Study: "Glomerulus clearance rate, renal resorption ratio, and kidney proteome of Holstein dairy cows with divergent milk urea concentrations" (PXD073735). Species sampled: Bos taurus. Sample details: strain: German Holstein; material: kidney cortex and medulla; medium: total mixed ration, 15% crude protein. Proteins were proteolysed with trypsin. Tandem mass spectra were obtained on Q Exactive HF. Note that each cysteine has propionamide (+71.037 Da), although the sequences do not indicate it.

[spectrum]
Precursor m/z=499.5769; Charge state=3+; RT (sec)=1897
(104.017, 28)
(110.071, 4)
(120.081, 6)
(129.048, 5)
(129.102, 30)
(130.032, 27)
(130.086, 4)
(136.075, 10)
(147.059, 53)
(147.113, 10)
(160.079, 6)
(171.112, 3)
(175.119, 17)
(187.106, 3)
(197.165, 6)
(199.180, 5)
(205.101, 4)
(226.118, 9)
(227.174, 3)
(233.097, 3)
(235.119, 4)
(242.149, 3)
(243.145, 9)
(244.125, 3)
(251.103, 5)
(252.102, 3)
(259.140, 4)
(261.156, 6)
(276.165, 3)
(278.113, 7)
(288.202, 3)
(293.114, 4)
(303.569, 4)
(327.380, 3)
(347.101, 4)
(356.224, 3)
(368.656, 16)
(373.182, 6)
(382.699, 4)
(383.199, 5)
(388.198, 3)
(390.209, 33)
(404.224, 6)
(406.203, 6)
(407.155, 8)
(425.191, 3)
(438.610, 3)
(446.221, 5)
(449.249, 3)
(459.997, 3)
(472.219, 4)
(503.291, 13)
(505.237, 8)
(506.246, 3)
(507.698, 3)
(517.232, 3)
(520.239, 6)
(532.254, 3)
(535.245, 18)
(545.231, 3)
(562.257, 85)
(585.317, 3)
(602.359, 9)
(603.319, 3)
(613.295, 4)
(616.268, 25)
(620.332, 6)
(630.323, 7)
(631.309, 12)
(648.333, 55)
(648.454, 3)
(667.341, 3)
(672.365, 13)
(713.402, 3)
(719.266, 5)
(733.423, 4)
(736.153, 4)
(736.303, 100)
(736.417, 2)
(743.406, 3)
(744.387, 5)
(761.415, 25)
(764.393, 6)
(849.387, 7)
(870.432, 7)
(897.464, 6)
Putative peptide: KNYELLCGDNTR (99%)
Modifications: only the fixed ones; Chemical formula: C62H101N19O22S; Explained intensity: 56%; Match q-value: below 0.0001; Protein: Serotransferrin (TF, Q29443); Residues: 244-255; Organism: Bos taurus; Precursor neutral mass: 1495.709 Da
Fragment matches:
imm Y	136.075
y1	175.119
internal LL-CO	199.180
b2-NH3	226.118
internal LL	227.174
b2	243.145
y2-NH3	259.140
y2	276.165
internal NY	278.113
internal YE	293.114
internal CGD	347.101
y6++	368.656
y3-NH3	373.182
b3-H2O	388.198
y3	390.209
b3	406.203
internal NYE	407.155
y7++	425.191
y4	505.237
internal NYEL	520.239
b4	535.245
y5-NH3	545.231
y5	562.257
b5-H2O	630.323
b5-NH3	631.309
b5	648.333
a6	733.423
y6	736.303
b6-H2O	743.406
b6-NH3	744.387
b6	761.415
y7	849.387